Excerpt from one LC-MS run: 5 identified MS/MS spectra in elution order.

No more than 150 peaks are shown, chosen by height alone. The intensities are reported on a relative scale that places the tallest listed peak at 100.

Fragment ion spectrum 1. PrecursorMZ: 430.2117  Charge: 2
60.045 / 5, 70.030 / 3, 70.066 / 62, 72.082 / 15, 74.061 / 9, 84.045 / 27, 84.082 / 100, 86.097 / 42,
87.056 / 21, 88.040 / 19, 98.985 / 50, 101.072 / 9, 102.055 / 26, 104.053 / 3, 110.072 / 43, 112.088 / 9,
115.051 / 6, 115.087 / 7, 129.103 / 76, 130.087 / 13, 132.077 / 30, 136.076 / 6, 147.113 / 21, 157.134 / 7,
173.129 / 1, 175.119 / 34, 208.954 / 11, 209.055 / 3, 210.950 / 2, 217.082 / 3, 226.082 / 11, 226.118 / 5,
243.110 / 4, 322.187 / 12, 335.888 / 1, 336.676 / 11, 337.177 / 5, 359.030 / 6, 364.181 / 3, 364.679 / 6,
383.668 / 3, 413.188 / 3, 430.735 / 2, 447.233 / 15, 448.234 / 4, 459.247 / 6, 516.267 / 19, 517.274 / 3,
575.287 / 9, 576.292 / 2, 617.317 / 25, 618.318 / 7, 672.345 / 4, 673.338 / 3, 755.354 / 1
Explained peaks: 74.061 imm(T), 84.045 imm(Q-NH3), 87.056 a(1), 101.072 imm(Q), 110.072 imm(H), 112.088 imm(R-NH3), 175.119 y(1), 226.082 b(2)-NH3, 243.110 b(2), 322.187 y(2), 364.679 y(6)-NH3 2+, 459.247 y(3), 516.267 y(4), 517.274 y(4) M+1, 617.317 y(5), 618.318 y(5) M+1
Assignment: NQTGHFR (prob. 99%)
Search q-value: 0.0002

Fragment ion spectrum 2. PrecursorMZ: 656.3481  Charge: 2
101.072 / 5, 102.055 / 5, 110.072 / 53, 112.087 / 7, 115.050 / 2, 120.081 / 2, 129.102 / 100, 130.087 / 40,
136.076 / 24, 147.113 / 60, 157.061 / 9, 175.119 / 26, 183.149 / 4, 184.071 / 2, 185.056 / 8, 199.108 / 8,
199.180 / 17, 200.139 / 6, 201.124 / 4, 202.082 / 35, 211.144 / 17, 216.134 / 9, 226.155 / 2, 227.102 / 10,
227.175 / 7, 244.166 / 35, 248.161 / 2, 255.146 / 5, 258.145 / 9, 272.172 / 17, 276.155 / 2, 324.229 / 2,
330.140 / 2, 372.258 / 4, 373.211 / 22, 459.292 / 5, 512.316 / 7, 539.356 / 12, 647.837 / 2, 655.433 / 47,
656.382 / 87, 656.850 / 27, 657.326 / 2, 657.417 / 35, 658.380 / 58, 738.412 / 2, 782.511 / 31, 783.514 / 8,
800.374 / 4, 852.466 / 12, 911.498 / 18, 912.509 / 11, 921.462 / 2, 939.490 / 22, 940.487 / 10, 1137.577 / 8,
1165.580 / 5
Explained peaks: 102.055 imm(E), 112.087 imm(R-NH3), 129.102 y(1)-H2O, 130.087 y(1)-NH3, 147.113 y(1), 199.180 a(2), 227.175 b(2), 258.145 y(2)-H2O, 276.155 y(2), 373.211 y(3), 512.316 b(4), 647.837 prec-NH3 2+, 738.412 b(6), 800.374 y(7), 852.466 b(7), 911.498 a(8), 912.509 a(8) M+1, 921.462 b(8)-H2O, 939.490 b(8), 940.487 b(8) M+1, 1165.580 b(10)
Assignment: ILERPENSPEK (prob. 99%)
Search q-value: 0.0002

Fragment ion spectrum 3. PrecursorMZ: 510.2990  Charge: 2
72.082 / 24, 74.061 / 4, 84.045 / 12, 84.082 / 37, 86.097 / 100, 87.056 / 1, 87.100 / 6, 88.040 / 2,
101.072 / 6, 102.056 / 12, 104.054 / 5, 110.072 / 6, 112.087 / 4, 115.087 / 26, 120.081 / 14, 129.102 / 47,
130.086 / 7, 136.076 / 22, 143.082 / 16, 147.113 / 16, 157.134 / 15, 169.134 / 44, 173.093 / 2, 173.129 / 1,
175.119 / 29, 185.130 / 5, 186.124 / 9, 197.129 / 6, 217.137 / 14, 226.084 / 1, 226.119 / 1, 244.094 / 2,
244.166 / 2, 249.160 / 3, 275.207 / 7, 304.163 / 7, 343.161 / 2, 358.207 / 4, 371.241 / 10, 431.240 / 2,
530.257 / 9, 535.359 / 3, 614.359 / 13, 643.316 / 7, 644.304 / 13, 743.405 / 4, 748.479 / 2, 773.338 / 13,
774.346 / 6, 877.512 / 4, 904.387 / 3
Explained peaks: 72.082 imm(V), 84.045 imm(E-H2O), 84.082 imm(K-NH3), 86.097 imm(L/I), 87.056 imm(N), 87.100 imm(L/I) M+1, 102.056 imm(E), 115.087 a(2), 120.081 imm(F), 129.102 y(1)-H2O, 130.086 y(1)-NH3, 143.082 b(2), 147.113 y(1), 275.207 y(2), 343.161 int ENV, 535.359 y(4), 748.479 y(6), 877.512 y(7)
Assignment: AAENVFIKK (prob. 99%)
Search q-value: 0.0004

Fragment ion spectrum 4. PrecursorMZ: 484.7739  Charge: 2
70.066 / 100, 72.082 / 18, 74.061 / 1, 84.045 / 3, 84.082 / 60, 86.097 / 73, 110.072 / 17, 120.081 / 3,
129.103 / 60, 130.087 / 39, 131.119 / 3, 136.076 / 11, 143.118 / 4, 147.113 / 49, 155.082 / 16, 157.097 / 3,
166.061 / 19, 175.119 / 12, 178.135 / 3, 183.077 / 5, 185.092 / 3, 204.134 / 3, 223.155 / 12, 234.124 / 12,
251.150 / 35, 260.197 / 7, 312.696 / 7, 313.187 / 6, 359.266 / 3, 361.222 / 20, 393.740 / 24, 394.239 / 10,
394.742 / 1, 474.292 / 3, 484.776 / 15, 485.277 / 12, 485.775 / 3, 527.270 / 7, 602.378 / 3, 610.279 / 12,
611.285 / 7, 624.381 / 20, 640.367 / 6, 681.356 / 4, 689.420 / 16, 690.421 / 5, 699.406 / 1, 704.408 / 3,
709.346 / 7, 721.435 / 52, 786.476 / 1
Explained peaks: 70.066 imm(P), 72.082 imm(V), 84.045 a(1), 84.082 imm(K-NH3), 86.097 imm(L/I), 129.103 y(1)-H2O, 130.087 y(1)-NH3, 147.113 y(1), 155.082 a(2), 157.097 int PS-CO, 183.077 b(2), 185.092 int PS, 260.197 y(2), 313.187 int PSK, 359.266 y(3), 393.740 y(7) 2+, 394.239 y(7) 2+ M+1, 394.742 y(7) 2+ M+2, 474.292 y(4), 484.776 prec 2+, 485.277 prec 2+ M+1, 485.775 prec 2+ M+2, 610.279 b(6), 611.285 b(6) M+1, 640.367 int PSKDVL, 681.356 a(7), 689.420 y(6), 690.421 y(6) M+1, 709.346 b(7), 786.476 y(7)
Assignment: [Gln->pyro-Glu]-QAPSKDVLK (prob. 99%)
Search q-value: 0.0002

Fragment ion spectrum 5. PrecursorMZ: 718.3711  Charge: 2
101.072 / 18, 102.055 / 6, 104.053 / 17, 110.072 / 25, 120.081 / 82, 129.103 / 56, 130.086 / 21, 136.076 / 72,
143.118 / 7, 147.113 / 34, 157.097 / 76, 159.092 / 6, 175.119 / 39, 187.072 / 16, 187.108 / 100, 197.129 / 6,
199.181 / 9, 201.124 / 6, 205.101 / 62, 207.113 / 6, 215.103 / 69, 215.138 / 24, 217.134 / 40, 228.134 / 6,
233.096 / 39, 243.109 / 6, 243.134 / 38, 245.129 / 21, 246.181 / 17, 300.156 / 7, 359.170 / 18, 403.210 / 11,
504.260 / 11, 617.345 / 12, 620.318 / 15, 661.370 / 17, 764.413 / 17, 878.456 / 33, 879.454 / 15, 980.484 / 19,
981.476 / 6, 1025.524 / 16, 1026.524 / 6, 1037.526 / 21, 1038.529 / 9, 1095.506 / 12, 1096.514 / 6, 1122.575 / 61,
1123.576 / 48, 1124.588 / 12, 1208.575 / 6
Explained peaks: 104.053 imm(M), 120.081 imm(F), 175.119 y(1), 187.108 a(2), 215.103 b(2), 359.170 int PFN, 403.210 y(3), 504.260 y(4), 617.345 y(5), 764.413 y(6), 878.456 y(7), 879.454 y(7) M+1, 1025.524 y(8), 1026.524 y(8) M+1, 1122.575 y(9), 1123.576 y(9) M+1, 1124.588 y(9) M+2
Assignment: DVVPFNFLTPMR (prob. 99%)
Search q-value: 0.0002

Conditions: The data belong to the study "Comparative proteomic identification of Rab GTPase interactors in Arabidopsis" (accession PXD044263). The specimen is from Arabidopsis thaliana. Sample conditions: strain: Col-0; material: roots; treatment: naphthyl acetic acid; dose: 5 µM; time: 3 days after treatment (17 days growth); medium: 0.3x Murashige and Skoog, 1% sucrose, liquid; extract: anti-GFP co-immunoprecipitation of crosslinked microsomes. Proteins were cut into peptides with trypsin. Spectra from Q Exactive.